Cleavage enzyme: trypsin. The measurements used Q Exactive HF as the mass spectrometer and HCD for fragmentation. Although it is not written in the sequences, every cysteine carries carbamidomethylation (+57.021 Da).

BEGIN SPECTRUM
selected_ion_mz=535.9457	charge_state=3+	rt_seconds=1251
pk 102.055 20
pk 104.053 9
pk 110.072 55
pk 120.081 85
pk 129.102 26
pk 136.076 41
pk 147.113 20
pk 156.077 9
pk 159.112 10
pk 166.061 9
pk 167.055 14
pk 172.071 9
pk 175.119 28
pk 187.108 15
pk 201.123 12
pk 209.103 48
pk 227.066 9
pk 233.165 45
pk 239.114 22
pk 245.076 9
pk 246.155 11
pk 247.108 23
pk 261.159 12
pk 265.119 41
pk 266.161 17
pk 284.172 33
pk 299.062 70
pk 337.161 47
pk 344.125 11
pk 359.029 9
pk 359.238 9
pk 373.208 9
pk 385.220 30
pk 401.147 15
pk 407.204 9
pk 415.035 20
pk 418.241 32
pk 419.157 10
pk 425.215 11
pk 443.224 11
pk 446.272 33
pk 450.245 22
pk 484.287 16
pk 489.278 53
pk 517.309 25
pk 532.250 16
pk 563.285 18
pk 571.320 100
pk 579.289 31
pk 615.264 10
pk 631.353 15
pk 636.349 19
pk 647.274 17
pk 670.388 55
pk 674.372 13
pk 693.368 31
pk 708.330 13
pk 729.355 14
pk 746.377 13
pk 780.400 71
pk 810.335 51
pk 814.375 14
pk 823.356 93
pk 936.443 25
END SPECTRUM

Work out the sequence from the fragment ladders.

The precursor appears at m/z 535.9457 with charge 3+; its neutral mass is 1604.815 Da.

y ladder as read from the C-terminus, with water plus a proton (19.018) as the base:
y1 147.113: +128.095 = K
y2 284.172: +137.059 = H
y3 385.220: +101.048 = T
y4 484.287: +99.067 = V
y5 571.320: +87.033 = S
y6 670.388: +99.068 = V
MH+ minus the last y ion: 935.43 = a gap that this step does not resolve

The b ions, taken from the N-terminus, build up from a proton (1.007):
b2 209.103: +208.096 = a gap that may be A + H (this step gives no order)
b3 337.161: +128.058 = Q
b4 450.245: +113.084 = L/I
b5 579.289: +129.044 = E
b6 708.330: +129.041 = E
b7 823.356: +115.026 = D
b8 936.443: +113.087 = L/I

Putting the steps together: [208.096 Da]QLEEDLVSVTHK. This is not a full sequence. L stands for leucine or isoleucine, which have the same mass.

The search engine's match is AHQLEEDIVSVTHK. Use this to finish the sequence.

Gap 208.096 -> AH (208.096)
Peptide mass: 1604.816 Da (calculated).

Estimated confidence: confident
Fragment assignments: 102.055 [imm E], 110.072 [imm H], 129.102 [y1-H2O+], 147.113 [y1+], 209.103 [b2+], 266.161 [y2-H2O+], 284.172 [y2+], 337.161 [b3+], 385.220 [y3+], 425.215 [SVTH internal], 450.245 [b4+], 484.287 [y4+], 571.320 [y5+], 579.289 [b5+], 670.388 [y6+], 708.330 [b6+], 823.356 [b7+], 936.443 [b8+]